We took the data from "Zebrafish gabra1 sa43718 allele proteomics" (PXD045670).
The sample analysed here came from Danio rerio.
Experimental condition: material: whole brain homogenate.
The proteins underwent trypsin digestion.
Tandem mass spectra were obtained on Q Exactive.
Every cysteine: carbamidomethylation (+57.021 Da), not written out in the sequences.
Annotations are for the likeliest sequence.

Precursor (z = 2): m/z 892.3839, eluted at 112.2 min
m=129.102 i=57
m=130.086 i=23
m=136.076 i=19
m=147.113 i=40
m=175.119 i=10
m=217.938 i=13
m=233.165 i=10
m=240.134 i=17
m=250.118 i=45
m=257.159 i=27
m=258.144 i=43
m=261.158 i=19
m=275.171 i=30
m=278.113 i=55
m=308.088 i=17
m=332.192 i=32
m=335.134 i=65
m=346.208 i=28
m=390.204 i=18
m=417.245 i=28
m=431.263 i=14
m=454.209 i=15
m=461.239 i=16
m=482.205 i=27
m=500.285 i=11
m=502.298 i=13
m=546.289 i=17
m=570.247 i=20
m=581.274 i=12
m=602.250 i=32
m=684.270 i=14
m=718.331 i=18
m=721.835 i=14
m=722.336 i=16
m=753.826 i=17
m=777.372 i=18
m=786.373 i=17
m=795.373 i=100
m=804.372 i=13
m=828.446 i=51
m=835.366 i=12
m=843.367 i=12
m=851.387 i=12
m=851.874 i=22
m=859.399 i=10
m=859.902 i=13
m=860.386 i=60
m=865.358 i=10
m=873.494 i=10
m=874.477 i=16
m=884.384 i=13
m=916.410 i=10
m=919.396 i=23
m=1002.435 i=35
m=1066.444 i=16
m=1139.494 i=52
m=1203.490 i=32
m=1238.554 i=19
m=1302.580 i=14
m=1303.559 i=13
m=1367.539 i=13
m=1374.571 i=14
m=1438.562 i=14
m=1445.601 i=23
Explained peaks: {"147.113": "y1", "275.171": "y2", "346.208": "y3", "417.245": "y4", "546.289": "y5", "804.372": "y7", "919.396": "y8", "1066.444": "y9", "1203.490": "y10", "602.250": "y10^2+", "1302.580": "y11", "753.826": "y13^2+", "835.366": "y14^2+", "278.113": "b2", "335.134": "b3", "482.205": "b4", "581.274": "b5", "718.331": "b6", "865.358": "b7", "1367.539": "b11", "684.270": "b11^2+", "1438.562": "b12", "129.102": "y1-H2O", "130.086": "y1-NH3", "257.159": "y2-H2O", "258.144": "y2-NH3", "786.373": "y7-H2O", "1002.435": "y9-CH4SO", "1139.494": "y10-CH4SO", "570.247": "y10-CH4SO^2+", "721.835": "y13-CH4SO^2+", "1445.601": "b13-CH4SO", "250.118": "a2", "454.209": "a4", "860.386": "precursor-CH4SO^2+", "136.076": "imm Y", "722.336": "y13-CH4SO^2+ 13C"}
Top hit: NYGFVHM[+15.9949]DEEEAAQK (99%)
Modified residues: oxidation on M7; Formula: C76H110N20O28S; Calculated monoisotopic mass: 1782.7519 Da; Precursor error: +0.7 ppm; Matched intensity: 66%; Protein match: RNA-binding protein 14 (zgc:77262, Q6P0G2); Taxon: Danio rerio; Neutral mass: 1782.753 Da; Order not fixed by the main ion series: none